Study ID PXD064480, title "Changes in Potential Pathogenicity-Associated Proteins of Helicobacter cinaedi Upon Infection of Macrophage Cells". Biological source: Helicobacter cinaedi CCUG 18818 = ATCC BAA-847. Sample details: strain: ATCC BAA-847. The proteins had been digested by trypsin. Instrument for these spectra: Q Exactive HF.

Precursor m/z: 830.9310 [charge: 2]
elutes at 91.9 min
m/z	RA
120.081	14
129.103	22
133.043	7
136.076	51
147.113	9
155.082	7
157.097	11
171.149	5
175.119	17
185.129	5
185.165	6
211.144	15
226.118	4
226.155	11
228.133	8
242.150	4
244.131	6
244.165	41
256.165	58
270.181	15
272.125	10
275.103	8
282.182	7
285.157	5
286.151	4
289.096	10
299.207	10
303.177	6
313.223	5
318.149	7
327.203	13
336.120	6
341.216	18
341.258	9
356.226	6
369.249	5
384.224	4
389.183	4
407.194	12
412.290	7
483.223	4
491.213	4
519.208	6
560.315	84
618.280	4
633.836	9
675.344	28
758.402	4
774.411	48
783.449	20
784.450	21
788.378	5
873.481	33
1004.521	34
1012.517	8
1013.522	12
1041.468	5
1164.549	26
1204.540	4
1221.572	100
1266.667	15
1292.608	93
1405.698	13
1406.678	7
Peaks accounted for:
| m/z | ion |
|---|---|
| 175.119 | y1+ |
| 303.177 | y2+ |
| 560.315 | y5+ |
| 675.344 | y6+ |
| 774.411 | y7+ |
| 873.481 | y8+ |
| 1004.521 | y9+ |
| 1164.549 | y10+ |
| 1221.572 | y11+ |
| 1292.608 | y12+ |
| 1405.698 | y13+ |
| 157.097 | b2+ |
| 256.165 | b3+ |
| 369.249 | b4+ |
| 788.378 | b8+ |
| 286.151 | y2-NH3+ |
| 1204.540 | y11-NH3+ |
| 129.103 | a2+ |
| 185.129 | internal-IA |
| 242.150 | internal-IQ |
| 270.181 | internal-GVI |
| 272.125 | internal-VDG |
| 289.096 | internal-AGC[Carbamidomethyl] |
| 341.216 | internal-GVIA |
| 133.043 | immonium C(cam) |
Assignment: VGVIAGC[Carbamidomethyl]MVVDGSIQR
Match probability: 99%
PTMs: carbamidomethylation on C7
Error: +2.3 ppm
Cleavages seen: 12 of 15
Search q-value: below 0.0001
From protein: Translation initiation factor IF-2 (infB, A0AAI8MKP0)
Order taken from the database: V1-G2, G12-I14